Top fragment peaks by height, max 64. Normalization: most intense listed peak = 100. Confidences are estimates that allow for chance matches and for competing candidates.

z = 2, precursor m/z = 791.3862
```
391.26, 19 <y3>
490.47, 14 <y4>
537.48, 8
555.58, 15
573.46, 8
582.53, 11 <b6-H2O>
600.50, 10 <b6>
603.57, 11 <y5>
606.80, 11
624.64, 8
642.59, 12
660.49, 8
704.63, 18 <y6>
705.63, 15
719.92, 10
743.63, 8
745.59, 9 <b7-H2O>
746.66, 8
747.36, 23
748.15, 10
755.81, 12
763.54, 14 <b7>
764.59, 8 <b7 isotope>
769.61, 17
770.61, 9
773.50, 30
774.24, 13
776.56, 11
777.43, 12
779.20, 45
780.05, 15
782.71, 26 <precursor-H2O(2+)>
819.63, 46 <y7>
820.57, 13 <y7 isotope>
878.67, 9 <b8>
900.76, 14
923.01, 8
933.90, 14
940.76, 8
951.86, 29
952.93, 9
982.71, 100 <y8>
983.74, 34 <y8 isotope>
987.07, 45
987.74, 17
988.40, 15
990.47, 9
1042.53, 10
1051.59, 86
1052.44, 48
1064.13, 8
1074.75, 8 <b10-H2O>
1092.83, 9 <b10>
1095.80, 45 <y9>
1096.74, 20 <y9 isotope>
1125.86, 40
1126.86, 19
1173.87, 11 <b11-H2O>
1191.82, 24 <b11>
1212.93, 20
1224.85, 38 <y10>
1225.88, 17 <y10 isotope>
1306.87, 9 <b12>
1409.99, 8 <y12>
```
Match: ATGQELYDTLVDEK (99%)
Modifications: none
Error: +0.5 ppm
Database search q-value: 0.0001
Neutral mass: 1580.758 Da

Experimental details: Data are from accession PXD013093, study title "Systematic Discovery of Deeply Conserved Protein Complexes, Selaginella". Organism of origin: Selaginella moellendorffii. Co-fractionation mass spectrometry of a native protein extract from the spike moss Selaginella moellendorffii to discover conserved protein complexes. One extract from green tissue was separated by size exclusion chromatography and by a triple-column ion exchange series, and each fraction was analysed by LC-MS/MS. Protease: trypsin. Mass spectrometer: Orbitrap Fusion Lumos. Fragment m/z values are accurate only to about 0.5.